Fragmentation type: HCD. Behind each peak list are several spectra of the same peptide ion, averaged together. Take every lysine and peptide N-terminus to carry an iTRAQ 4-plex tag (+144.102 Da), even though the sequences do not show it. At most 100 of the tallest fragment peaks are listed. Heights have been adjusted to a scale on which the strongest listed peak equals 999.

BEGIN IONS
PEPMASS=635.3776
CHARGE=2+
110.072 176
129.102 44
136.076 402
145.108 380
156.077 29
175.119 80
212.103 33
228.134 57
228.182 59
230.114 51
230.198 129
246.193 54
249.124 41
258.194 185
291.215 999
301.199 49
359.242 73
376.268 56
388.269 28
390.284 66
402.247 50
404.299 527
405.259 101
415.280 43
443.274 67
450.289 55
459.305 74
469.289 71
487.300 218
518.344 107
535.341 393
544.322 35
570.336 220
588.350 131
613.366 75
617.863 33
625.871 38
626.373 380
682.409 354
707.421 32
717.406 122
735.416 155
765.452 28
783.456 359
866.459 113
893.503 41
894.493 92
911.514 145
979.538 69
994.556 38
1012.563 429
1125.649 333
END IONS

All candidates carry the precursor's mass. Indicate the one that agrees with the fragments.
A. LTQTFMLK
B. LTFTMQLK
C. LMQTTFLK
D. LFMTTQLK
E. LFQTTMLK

Final answer: A, LTQTFMLK.

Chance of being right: 99%
Interpreted peaks:
291.215	y(1)
404.299	y(2)
535.341	y(3)
682.409	y(4)
783.456	y(5)
911.514	y(6)
1012.563	y(7)
258.194	b(1)
359.242	b(2)
487.300	b(3)
588.350	b(4)
735.416	b(5)
866.459	b(6)
979.538	b(7)
765.452	y(5)-18
893.503	y(6)-18
894.493	y(6)-17
994.556	y(7)-18
469.289	b(3)-18
570.336	b(4)-18
717.406	b(5)-18
230.198	a(1)
459.305	a(3)
707.421	a(5)
626.373	precursor-18^2
212.103	int. TQ-18
230.114	int. TQ
249.124	int. TF
145.108	intact tag